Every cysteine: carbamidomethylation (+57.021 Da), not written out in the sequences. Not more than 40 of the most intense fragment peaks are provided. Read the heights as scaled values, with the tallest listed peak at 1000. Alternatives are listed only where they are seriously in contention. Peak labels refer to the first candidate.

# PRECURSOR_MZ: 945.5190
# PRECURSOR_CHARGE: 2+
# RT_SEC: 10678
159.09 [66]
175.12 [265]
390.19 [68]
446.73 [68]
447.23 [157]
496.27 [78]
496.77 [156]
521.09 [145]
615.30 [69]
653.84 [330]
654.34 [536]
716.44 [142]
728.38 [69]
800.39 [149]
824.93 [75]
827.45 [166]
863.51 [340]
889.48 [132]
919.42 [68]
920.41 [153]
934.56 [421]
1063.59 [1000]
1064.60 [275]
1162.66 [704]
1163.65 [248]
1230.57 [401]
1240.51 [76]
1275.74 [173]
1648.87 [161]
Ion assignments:
- y_1, 175.12
- y_6, 716.44
- y_7, 863.51
- y_8, 934.56
- y_9, 1063.59
- y_10, 1162.66
- y_11, 1275.74
- y_14, 1648.87
- y_14++, 824.93
- b_5, 615.30
- b_6, 728.38
- b_7, 827.45
ID: IKDEELVEAFTALQKR
Match confidence: moderate, 75%
Competing matches: LKDEELVEAFTALQKR (very low, 25%)

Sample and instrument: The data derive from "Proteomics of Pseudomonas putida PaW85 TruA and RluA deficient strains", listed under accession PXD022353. Taxonomy: Pseudomonas putida KT2440. Sample details: strain: PaW85 (KT2440 isogenic); material: whole cells; genotype: rluA deletion; medium: M9 glucose + casamino acids; time: mid-log phase. Peptides were produced with trypsin as the protease. For these measurements the instrument was LTQ Orbitrap XL.